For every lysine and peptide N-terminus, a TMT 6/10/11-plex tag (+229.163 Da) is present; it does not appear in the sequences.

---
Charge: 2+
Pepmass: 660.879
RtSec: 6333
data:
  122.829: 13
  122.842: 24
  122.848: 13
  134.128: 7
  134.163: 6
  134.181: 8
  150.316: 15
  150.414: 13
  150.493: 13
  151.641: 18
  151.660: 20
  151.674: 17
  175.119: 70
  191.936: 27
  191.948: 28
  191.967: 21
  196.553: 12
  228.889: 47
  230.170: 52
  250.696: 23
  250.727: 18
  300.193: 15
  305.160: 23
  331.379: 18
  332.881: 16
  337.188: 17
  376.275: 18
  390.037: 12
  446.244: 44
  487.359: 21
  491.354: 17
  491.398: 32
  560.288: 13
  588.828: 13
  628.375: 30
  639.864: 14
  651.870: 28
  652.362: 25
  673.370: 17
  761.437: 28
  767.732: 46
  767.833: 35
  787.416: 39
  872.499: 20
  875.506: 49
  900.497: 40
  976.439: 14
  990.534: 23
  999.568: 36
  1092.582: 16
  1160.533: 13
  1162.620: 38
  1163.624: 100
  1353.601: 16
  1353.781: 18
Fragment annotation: y1 = 175.119; y7 = 875.506; y8 = 990.534; b2 = 446.244; b3 = 560.288; b4 = 673.370; b5 = 787.416; b6 = 900.497; b7 = 999.568; y2-NH3 = 305.160; a6 = 872.499; parent-H2O²⁺ = 651.870; parent-NH3²⁺ = 652.362; intact tag = 230.170
Candidate: TDNINLVFR
How sure: very high, 99%
Also possible: nothing close
PTMs: only the fixed ones
Elemental formula: C56[13C]4H98N15[15N]O17

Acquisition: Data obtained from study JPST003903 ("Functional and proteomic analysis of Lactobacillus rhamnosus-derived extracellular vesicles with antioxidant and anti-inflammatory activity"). Derived from Lacticaseibacillus rhamnosus. Conditions of this sample: strain: BS-Pro-8 (KCTC 15876BP); material: bacterial vesicles (extracellular vesicles and cell-derived vesicles, pooled); method: TMT 6-plex, nano-LC C18, Orbitrap Exploris 480; tmt channels: extracellular vesicles and cell-derived vesicles. Cleaved with trypsin. MS2 fragmentation method: HCD.